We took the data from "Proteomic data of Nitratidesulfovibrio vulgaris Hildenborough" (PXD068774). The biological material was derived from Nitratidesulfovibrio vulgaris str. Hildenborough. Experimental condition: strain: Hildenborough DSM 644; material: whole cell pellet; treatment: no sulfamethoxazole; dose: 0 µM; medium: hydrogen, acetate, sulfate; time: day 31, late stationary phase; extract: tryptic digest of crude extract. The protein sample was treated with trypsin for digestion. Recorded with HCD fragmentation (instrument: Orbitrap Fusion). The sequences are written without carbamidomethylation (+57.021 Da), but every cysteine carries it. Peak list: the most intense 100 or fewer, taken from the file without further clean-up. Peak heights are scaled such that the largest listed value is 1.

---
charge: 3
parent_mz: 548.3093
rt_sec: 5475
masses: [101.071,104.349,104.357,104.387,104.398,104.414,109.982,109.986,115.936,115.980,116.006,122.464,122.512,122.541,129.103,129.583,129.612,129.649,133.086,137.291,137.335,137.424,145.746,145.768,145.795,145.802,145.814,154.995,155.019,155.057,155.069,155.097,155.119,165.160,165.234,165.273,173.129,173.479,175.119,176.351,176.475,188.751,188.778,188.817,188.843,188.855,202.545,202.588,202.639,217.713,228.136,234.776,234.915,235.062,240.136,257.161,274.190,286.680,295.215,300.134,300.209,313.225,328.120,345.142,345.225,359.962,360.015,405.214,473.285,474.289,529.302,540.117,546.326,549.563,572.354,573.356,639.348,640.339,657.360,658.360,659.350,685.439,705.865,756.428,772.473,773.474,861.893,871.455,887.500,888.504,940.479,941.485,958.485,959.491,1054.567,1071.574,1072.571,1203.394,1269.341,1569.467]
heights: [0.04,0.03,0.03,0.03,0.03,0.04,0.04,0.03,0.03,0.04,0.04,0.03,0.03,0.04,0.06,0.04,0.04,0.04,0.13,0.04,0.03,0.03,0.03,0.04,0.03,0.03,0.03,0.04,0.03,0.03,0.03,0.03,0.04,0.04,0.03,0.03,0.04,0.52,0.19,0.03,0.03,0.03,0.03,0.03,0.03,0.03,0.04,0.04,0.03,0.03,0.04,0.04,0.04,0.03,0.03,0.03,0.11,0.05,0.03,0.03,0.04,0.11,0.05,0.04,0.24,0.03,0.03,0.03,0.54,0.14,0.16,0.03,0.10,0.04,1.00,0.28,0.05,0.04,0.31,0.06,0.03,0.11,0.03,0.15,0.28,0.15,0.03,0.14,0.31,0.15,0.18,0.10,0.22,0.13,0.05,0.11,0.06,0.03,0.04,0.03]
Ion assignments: 101.071 is imm. Q, 175.119 is y1, 228.136 is internal QV, 257.161 is y2-NH3, 274.190 is y2, 286.680 is y5++, 295.215 is b3-H2O, 313.225 is b3, 345.142 is internal SEQ, 345.225 is y3, 473.285 is y4, 474.289 is y4 isotope, 529.302 is b5, 572.354 is y5, 573.356 is y5 isotope, 639.348 is b6-H2O, 640.339 is b6-NH3, 657.360 is b6, 658.360 is b6 isotope, 685.439 is y6, 756.428 is b7, 772.473 is y7, 773.474 is y7 isotope, 871.455 is b8, 887.500 is y8, 888.504 is y8 isotope, 940.479 is b9-H2O, 941.485 is b9-H2O isotope, 958.485 is b9, 959.491 is b9 isotope, 1071.574 is b10, 1072.571 is b10 isotope
Likeliest peptide: KAISEQVDSIVQAVR (confident, 99%)
Calculated mass: 1641.9050 Da; Bond coverage: 11 of 14; Source protein: Cell shape-determining protein MreB (mreB-1, Q72DZ0); Location: 259-273; Species: Nitratidesulfovibrio vulgaris; Neutral mass: 1641.906 Da